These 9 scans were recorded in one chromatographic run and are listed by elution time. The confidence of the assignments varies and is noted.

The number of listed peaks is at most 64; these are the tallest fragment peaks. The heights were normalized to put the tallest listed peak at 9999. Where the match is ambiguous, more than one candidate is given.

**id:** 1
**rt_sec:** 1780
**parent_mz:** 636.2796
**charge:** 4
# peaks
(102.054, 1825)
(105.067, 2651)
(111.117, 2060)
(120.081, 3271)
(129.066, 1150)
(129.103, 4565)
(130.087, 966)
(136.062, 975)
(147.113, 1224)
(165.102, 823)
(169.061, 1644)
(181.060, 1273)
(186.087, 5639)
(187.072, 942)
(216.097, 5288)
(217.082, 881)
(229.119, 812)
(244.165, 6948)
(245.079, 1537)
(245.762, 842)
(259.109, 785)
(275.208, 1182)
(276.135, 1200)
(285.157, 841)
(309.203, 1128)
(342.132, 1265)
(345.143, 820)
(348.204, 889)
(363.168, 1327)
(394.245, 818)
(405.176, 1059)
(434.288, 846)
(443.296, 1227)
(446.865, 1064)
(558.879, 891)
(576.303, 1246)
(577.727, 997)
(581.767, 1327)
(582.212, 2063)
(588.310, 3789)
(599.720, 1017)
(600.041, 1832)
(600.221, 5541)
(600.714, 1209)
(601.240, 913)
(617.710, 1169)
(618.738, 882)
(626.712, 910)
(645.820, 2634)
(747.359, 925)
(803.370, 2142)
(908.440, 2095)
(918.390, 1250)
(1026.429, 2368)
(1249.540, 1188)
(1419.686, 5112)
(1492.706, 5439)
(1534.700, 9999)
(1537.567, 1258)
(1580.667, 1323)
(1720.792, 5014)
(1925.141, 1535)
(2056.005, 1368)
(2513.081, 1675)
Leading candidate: SQFQESDDADEDYGRDSGPPAKK (almost certain)
Mass error: +0.0 ppm; Bonds covered: 13 of 22; Source protein: Nuclear ubiquitous casein and cyclin-dependent kinase substrate 1 (Nucks1, Q80XU3); Position in protein: 14-36; Measured neutral mass: 2541.089 Da; Stretches of unproven order: S1-Q2, E5-S6, Y13-P19, P20-A21
Annotation:
- y1, 147.113
- y2, 275.208
- y4, 443.296
- y11^2, 588.310
- y12^2, 645.820
- y13, 1419.686
- y14, 1534.700
- y15^2, 803.370
- y16, 1720.792
- y17^2, 918.390
- y19^2, 1026.429
- b2, 216.097
- b3, 363.168
- y1-H2O, 129.103
- y1-NH3, 130.087
- int. PPAK, 394.245
- int. FQE, 405.176
- E immonium, 102.054
- F immonium, 120.081

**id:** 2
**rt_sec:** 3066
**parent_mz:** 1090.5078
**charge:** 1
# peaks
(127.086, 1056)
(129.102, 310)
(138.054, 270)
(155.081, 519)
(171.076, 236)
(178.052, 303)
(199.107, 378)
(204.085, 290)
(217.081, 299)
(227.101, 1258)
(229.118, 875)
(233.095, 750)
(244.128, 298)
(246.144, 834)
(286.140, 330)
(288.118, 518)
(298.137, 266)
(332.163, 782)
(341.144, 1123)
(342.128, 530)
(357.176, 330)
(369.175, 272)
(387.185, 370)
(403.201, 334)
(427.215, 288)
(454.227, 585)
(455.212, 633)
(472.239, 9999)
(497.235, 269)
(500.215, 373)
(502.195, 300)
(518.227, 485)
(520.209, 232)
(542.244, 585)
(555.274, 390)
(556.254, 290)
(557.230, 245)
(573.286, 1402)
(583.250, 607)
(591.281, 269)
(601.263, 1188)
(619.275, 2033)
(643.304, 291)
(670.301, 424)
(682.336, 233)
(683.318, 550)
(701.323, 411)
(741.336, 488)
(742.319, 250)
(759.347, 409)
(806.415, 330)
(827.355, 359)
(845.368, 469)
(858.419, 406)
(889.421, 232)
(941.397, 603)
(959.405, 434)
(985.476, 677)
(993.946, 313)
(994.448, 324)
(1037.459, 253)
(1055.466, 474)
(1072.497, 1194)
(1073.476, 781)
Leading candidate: TMVADTPENL (almost certain)
Mass error: -0.6 ppm; Bonds covered: 7 of 9; Source protein: LIM and SH3 domain protein 1 (Lasp1, Q61792); Position in protein: 63-72; Measured neutral mass: 1089.501 Da; Stretches of unproven order: T1-M2, P7-E8
Annotation:
- y2, 246.144
- y4, 472.239
- y5, 573.286
- y7, 759.347
- y8, 858.419
- b2, 233.095
- b3, 332.163
- b4, 403.201
- b5, 518.227
- b6, 619.275
- b8, 845.368
- b9, 959.405
- y3-H2O, 357.176
- y4-H2O, 454.227
- y5-H2O, 555.274
- y5-NH3, 556.254
- y6-H2O, 670.301
- y7-H2O, 741.336
- y7-NH3, 742.319
- b5-H2O, 500.215
- b6-H2O, 601.263
- b8-H2O, 827.355
- b9-H2O, 941.397
- a6, 591.281
- precursor-H2O, 1072.497
- precursor-NH3, 1073.476
- int. TP, 199.107
- int. DT, 217.081
- int. PE, 227.101
- int. VAD, 286.140
- int. ADT, 288.118
- int. PEN, 341.144
- int. VADT, 387.185

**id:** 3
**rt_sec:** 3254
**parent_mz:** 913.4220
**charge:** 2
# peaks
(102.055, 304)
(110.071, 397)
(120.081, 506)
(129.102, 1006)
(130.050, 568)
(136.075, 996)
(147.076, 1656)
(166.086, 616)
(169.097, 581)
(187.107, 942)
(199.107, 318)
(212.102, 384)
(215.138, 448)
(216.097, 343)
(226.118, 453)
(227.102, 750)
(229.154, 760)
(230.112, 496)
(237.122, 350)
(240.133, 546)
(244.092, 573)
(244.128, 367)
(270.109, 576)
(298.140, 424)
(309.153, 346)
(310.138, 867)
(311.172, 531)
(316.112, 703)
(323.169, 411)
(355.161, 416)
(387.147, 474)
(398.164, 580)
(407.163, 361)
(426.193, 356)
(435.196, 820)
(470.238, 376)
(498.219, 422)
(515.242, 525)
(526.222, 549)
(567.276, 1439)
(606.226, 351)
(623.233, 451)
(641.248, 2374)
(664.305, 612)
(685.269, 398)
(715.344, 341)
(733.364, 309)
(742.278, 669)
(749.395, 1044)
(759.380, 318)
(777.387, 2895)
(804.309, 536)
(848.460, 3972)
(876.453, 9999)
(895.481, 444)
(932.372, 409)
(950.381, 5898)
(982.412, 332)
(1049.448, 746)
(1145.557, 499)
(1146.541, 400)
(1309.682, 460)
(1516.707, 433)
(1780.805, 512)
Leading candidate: RYDGATIVPGDQGADYQ (highly likely)
Mass error: +0.9 ppm; Bonds covered: 7 of 16; Source protein: Coactosin-like protein (Cotl1, Q9CQI6); Position in protein: 30-46; Measured neutral mass: 1824.829 Da; Stretches of unproven order: R1-D3, G4-T6, P9-D11, Q12-D15
Annotation:
- y1, 147.076
- y2, 310.138
- y9, 950.381
- y10, 1049.448
- b3, 435.196
- b6, 664.305
- b7, 777.387
- b8, 876.453
- b11, 1145.557
- b15, 1516.707
- y1-NH3, 130.050
- y9-H2O, 932.372
- b7-H2O, 759.380
- a7, 749.395
- a8, 848.460
- int. GAT-H2O, 212.102
- int. TI, 215.138
- int. DQ-CO, 216.097
- int. GAT, 230.112
- int. DQ, 244.092
- int. PGD, 270.109
- int. PGDQ, 398.164
- int. PGDQGA, 526.222
- Y immonium, 136.075

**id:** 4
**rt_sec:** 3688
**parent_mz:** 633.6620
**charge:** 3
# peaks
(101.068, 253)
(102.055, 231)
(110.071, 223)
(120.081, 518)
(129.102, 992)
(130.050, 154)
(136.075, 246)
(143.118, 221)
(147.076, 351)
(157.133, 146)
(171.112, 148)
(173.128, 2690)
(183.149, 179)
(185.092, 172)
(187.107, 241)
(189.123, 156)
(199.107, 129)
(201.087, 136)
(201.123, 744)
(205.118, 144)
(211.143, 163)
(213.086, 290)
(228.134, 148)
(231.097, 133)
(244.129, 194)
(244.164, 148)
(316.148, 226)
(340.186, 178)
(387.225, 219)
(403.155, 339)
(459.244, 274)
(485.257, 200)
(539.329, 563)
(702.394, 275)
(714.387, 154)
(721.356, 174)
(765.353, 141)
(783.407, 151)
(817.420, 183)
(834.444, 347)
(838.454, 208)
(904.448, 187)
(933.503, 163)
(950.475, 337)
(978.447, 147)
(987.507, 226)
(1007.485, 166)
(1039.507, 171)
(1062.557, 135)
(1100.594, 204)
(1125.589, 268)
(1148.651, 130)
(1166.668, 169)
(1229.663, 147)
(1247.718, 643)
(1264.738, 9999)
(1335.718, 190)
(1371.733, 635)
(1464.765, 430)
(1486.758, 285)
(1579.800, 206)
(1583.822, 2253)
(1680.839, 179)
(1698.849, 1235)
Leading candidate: TVDPDTGIIDRKEPLET (highly likely)
Mass error: +0.5 ppm; Bonds covered: 7 of 16; Source protein: Mitochondrial amidoxime reducing component 2 (Mtarc2, Q922Q1); Position in protein: 278-294; Measured neutral mass: 1897.964 Da; Stretches of unproven order: T1-V2, T6-I8, D10-E13, P14-T17
Annotation:
- y4, 459.244
- y8, 987.507
- y9, 1100.594
- y12, 1371.733
- y13, 1486.758
- y14, 1583.822
- y15, 1698.849
- b2, 201.123
- b3, 316.148
- y1-H2O, 102.055
- y2-H2O, 231.097
- y8-H2O^2, 485.257
- y14-H2O^2, 783.407
- y15-H2O, 1680.839
- b15-NH3^2, 817.420
- a2, 173.128
- int. EPL, 340.186

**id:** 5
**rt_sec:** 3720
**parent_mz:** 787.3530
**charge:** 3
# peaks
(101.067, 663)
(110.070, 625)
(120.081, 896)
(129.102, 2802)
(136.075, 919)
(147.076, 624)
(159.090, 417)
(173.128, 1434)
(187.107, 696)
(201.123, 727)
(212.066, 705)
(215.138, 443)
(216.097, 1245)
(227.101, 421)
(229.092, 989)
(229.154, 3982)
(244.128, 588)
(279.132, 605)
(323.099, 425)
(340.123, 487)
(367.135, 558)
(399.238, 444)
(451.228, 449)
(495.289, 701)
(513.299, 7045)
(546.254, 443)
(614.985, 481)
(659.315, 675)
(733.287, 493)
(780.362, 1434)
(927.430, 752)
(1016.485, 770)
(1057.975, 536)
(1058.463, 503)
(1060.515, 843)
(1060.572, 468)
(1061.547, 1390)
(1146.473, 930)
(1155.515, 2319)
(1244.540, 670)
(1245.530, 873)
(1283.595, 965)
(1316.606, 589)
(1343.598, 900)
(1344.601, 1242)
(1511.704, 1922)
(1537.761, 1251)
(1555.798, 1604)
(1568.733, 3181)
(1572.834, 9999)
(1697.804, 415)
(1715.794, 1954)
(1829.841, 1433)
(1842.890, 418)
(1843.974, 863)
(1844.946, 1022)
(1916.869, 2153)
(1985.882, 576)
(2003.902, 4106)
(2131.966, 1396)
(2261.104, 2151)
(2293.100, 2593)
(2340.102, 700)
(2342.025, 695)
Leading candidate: NNQSSNFGPMKGGNFGGRSSGPY (almost certain)
Mass error: -1.2 ppm; Bonds covered: 11 of 22; Source protein: Heterogeneous nuclear ribonucleoprotein A1 (Hnrnpa1, P49312); Position in protein: 267-289; Measured neutral mass: 2359.037 Da; Stretches of unproven order: P9-K11, G12-N14, G16-G21, P22-Y23
Annotation:
- y2, 279.132
- y8, 780.362
- y9, 927.430
- y12, 1155.515
- y15, 1511.704
- y16, 1568.733
- y17, 1715.794
- y18, 1829.841
- y19, 1916.869
- y20, 2003.902
- y21, 2131.966
- b2, 229.092
- y20-H2O, 1985.882
- y21-NH3^2, 1057.975
- b2-NH3, 212.066
- b3-NH3, 340.123
- b12-H2O, 1244.540
- b12-NH3, 1245.530
- F immonium, 120.081
- Y immonium, 136.075

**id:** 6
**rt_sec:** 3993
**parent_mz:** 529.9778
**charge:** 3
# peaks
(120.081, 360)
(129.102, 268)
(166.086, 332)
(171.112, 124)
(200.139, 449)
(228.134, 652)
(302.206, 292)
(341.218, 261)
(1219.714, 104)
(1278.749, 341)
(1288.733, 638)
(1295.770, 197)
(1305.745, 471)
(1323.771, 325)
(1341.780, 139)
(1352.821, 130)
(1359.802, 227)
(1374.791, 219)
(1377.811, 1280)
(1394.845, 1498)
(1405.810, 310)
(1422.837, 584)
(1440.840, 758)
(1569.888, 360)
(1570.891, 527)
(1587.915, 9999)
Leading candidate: GRVIRGQRKGAGSVF (about even)
Measured neutral mass: 1586.912 Da
Annotation:
- y1, 166.086
- y13, 1374.791
- b13, 1323.771
- b14, 1422.837
- b12-NH3, 1219.714
- b13-H2O, 1305.745
- b14-NH3, 1405.810
- a13, 1295.770
- a14, 1394.845
- precursor, 1587.915
- F immonium, 120.081

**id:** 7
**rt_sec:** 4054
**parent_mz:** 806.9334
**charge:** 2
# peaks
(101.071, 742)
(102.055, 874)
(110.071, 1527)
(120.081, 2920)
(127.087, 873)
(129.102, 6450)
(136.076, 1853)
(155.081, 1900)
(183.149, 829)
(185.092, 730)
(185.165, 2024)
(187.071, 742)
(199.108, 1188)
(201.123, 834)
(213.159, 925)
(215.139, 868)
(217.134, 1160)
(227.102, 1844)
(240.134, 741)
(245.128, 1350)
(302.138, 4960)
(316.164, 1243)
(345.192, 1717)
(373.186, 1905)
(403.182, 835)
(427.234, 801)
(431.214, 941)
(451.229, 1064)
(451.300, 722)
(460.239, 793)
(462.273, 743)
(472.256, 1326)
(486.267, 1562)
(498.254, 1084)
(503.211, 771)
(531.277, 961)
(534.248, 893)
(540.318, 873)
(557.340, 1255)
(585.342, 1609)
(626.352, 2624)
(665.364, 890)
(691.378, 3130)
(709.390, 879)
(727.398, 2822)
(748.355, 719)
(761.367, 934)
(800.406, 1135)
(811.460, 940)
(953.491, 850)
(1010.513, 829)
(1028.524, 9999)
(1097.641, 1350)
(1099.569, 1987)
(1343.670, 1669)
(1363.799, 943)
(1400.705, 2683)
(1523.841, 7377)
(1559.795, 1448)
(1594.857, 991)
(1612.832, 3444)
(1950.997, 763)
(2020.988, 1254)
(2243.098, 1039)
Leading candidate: LVGPFAPGITEKTPEG (almost certain)
Mass error: +0.9 ppm; Bonds covered: 7 of 15; Source protein: Perilipin-3 (Plin3, Q9DBG5); Position in protein: 421-436; Measured neutral mass: 1611.852 Da; Stretches of unproven order: L1-V2, G3-F5, P7-I9, T10-E11, P14-G16
Annotation:
- y3, 302.138
- y4, 403.182
- y5, 531.277
- y7, 761.367
- y10, 1028.524
- y11, 1099.569
- y14, 1400.705
- b2, 213.159
- b6, 585.342
- y2-H2O, 187.071
- y10-H2O, 1010.513
- a2, 185.165
- a6, 557.340
- int. PFA, 316.164
- int. GPFA, 373.186
- int. TEKT, 460.239
- int. PGITE, 498.254
- int. PGITEK, 626.352
- E immonium, 102.055
- F immonium, 120.081

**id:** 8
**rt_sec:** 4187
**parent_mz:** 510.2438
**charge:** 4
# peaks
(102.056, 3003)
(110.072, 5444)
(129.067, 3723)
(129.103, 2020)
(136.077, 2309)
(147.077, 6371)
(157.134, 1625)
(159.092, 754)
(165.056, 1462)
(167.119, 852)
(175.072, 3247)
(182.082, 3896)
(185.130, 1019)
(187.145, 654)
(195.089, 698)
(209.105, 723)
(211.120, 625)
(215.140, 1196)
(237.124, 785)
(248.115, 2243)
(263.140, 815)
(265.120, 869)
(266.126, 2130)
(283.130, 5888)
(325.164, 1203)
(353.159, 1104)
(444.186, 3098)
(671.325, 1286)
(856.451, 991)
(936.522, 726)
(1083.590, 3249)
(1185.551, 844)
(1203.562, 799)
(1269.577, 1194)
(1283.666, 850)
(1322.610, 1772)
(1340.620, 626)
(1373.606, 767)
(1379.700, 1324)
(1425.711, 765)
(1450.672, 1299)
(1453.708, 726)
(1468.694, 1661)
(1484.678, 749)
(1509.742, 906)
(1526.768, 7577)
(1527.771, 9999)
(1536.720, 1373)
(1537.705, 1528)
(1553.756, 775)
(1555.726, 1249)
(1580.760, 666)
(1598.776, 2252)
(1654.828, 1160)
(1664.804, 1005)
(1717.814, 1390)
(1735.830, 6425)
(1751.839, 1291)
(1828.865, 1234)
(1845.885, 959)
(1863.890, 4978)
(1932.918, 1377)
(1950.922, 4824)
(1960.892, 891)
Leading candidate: SSGAHGEEGSARMWKALTY (highly likely)
Mass error: +4.2 ppm; Bonds covered: 7 of 18; Source protein: Cytochrome c oxidase subunit 6A1, mitochondrial (Cox6a1, P43024); Position in protein: 27-45; Measured neutral mass: 2036.946 Da; Stretches of unproven order: G3-A4, G6-E8, G9-L17
Annotation:
- y1, 182.082
- y2, 283.130
- y11, 1283.666
- y14, 1598.776
- y15, 1735.830
- y17, 1863.890
- y18, 1950.922
- b2, 175.072
- y2-H2O, 265.120
- y14-H2O, 1580.760
- y15-H2O, 1717.814
- y17-H2O, 1845.885
- y18-H2O, 1932.918
- a2, 147.077
- int. GA, 129.067
- int. AL-CO, 157.134
- int. AL, 185.130
- int. LT-CO, 187.145
- int. HG, 195.089
- int. AH, 209.105
- int. LT, 215.140
- int. GAH, 266.126
- int. SGAH, 353.159
- E immonium, 102.056
- H immonium, 110.072
- Y immonium, 136.077
- W immonium, 159.092

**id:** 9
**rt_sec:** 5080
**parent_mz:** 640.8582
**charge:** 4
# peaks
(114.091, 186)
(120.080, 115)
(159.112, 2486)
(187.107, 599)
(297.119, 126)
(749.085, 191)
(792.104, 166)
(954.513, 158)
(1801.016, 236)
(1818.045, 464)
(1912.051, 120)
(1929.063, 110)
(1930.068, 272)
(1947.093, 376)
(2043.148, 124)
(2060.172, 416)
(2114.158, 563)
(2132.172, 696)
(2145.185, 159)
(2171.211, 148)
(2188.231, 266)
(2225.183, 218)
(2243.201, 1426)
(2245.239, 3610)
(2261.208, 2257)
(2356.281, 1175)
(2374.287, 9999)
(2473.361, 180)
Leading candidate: SVEGQLEFRALLFVPRRAPFDL (highly likely)
Mass error: +2.9 ppm; Bonds covered: 7 of 21; Source protein: Heat shock protein HSP 90-alpha (Hsp90aa1, P07901); Position in protein: 331-352; Measured neutral mass: 2559.404 Da; Stretches of unproven order: F8-L22
Annotation:
- y15, 1818.045
- y16, 1947.093
- y17, 2060.172
- y18, 2188.231
- y19, 2245.239
- y19^3, 749.085
- y20, 2374.287
- y20^3, 792.104
- y21, 2473.361
- b2, 187.107
- y1-H2O, 114.091
- y8-NH3, 954.513
- y15-NH3, 1801.016
- y16-H2O, 1929.063
- y16-NH3, 1930.068
- y17-NH3, 2043.148
- y18-NH3, 2171.211
- y20-H2O, 2356.281
- a2, 159.112
- F immonium, 120.080

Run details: The sample analysed here came from Mus musculus. Take into account that no protease digestion was applied to these peptides. The instrument used was Q Exactive.